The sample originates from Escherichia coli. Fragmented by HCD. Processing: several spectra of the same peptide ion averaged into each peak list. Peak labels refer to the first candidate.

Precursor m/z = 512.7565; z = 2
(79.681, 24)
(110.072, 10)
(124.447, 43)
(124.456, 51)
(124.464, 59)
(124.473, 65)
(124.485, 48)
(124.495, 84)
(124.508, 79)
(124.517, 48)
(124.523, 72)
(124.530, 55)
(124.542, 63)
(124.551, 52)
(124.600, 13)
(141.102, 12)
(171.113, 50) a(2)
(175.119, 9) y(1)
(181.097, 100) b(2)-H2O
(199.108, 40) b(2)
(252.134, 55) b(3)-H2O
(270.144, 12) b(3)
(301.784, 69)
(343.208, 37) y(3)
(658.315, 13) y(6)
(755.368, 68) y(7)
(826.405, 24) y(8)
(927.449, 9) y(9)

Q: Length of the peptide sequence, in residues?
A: 10 amino acid residues.

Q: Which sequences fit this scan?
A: PTAPAEDAPR
Confidence: firm, 99%
Alternative assignments: n/a

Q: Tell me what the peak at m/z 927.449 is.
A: That peak, m/z 927.449, is y(9): the last 9 residues (TAPAEDAPR), charge 1+.

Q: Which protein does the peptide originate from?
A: Biosynthetic arginine decarboxylase (speA, P21170), residues 387 to 396.

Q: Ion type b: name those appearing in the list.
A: b2 and b3.

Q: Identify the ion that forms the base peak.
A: m/z 181.097 is b(2)-H2O: the first 2 residues (PT), charge 1+ after loss of water.